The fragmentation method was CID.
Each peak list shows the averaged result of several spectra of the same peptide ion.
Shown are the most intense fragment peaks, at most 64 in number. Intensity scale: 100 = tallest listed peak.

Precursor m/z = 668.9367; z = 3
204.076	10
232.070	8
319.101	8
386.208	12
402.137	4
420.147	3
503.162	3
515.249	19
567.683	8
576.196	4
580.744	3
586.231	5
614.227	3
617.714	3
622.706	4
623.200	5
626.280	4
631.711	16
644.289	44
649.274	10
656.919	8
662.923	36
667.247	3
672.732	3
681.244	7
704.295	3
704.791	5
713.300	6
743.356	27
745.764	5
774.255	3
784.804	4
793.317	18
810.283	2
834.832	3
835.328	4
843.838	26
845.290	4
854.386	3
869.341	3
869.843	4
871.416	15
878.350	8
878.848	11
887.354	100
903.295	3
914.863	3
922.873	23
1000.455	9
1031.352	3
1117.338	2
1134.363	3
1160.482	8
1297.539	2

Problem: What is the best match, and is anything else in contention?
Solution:
* C[+57.0215]ASTC[+57.0215]QHC[+57.0215]EQVEEGGPR (prob. 99%)

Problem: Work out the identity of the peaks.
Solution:
| m/z | ion |
|---|---|
| 204.076 | a2 |
| 232.070 | b2 |
| 319.101 | b3 |
| 386.208 | y4 |
| 402.137 | b4-H2O |
| 420.147 | b4 |
| 503.162 | b8^2 |
| 515.249 | y5 |
| 567.683 | b9^2 |
| 580.744 | y10^2 |
| 622.706 | b10-H2O^2 |
| 623.200 | b10-NH3^2 |
| 626.280 | y6-H2O |
| 631.711 | b10^2 |
| 644.289 | y6 |
| 649.274 | y11^2 |
| 662.923 | p-H2O^3 |
| 672.732 | b11-NH3^2 |
| 681.244 | b11^2 |
| 704.295 | y12-H2O^2 |
| 704.791 | y12-NH3^2 |
| 713.300 | y12^2 |
| 743.356 | y7 |
| 745.764 | b12^2 |
| 784.804 | y13-NH3^2 |
| 793.317 | y13^2 |
| 810.283 | b13^2 |
| 834.832 | y14-H2O^2 |
| 835.328 | y14-NH3^2 |
| 843.838 | y14^2 |
| 845.290 | b7 |
| 854.386 | y8-NH3 |
| 871.416 | y8 |
| 878.350 | y15-H2O^2 |
| 878.848 | y15-NH3^2 |
| 887.354 | y15^2 |
| 922.873 | y16^2 |
| 1000.455 | y9 |
| 1117.338 | b9-NH3 |
| 1134.363 | b9 |
| 1160.482 | y10 |
| 1297.539 | y11 |